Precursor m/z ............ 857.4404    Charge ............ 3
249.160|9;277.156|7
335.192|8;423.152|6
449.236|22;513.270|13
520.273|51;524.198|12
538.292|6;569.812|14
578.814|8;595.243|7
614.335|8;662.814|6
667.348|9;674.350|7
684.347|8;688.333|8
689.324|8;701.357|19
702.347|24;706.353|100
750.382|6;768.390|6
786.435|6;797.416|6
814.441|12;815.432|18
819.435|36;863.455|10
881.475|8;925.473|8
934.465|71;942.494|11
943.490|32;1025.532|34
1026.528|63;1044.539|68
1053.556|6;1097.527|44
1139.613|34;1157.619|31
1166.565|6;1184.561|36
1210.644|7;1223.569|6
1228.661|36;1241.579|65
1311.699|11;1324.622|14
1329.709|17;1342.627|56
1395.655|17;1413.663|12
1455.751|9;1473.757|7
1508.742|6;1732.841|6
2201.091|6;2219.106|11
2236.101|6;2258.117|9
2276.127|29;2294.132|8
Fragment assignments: 335.192: y3; 449.236: y4; 520.273: y5; 706.353: y6; 819.435: y7; 934.465: y8; 1097.527: y9; 1184.561: y10; 1241.579: y11; 1342.627: y12; 1413.663: y13; 2294.132: y22; 277.156: b2; 702.347: b7; 815.432: b8; 943.490: b9; 1044.539: b10; 1157.619: b11; 1228.661: b12; 1329.709: b13; 1473.757: b15; 2236.101: b21; 689.324: y6-NH3; 1223.569: y11-H2O; 1324.622: y12-H2O; 662.814: y12-H2O++; 1395.655: y13-H2O; 1508.742: y14-H2O; 2276.127: y22-H2O; 797.416: b8-H2O; 925.473: b9-H2O; 1026.528: b10-H2O; 1139.613: b11-H2O; 1210.644: b12-H2O; 1311.699: b13-H2O; 1455.751: b15-H2O; 249.160: a2; 674.350: a7; 423.152: internal-GSYD
Potential peptides:
- YLGPN(+0.98)GVLQTLATGSYDIWANTSK - 0.90
Chemical formula: C116H176N28O38; Theoretical neutral mass: 2569.2700 Da; Backbone bonds with an ion: 16 of 23; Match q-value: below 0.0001; Order not shown by the fragments: Y1-L2, G3-V7, T22-K24

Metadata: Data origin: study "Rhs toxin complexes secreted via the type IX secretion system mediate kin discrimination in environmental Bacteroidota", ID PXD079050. Species: Chryseobacterium nematophagum. Sample details: material: culture supernatant (secreted proteins); genotype: wild type; time: overnight culture; extract: TCA precipitation. Protease used: trypsin. Which instrument? timsTOF HT.